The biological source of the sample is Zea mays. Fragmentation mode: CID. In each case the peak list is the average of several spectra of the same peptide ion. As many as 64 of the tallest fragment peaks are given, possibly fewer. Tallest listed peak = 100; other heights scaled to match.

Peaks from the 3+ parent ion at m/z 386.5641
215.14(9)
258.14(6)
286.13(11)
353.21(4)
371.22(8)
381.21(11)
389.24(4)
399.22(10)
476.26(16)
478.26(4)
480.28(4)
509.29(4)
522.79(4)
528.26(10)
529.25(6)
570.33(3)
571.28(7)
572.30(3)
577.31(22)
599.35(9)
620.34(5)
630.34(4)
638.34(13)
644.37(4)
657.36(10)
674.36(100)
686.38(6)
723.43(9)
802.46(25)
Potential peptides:
1. IELKPTSIEK, 0.99
Mods: none
Molecular formula: C52H92N12O17
Calculated monoisotopic mass: 1156.6703 Da
Explained intensity: 68%
Matched peaks: 674.36 [y6+] | 802.46 [y7+] | 577.31 [y5+] | 476.26 [y4+] | 286.13 [PTS internal] | 528.26 [PTSIE internal] | 399.22 [PTSI internal] | 215.14 [a2+] | 371.22 [y3-H2O+] | 258.14 [y2-H2O+] | 522.79 [y9++] | 389.24 [y3+]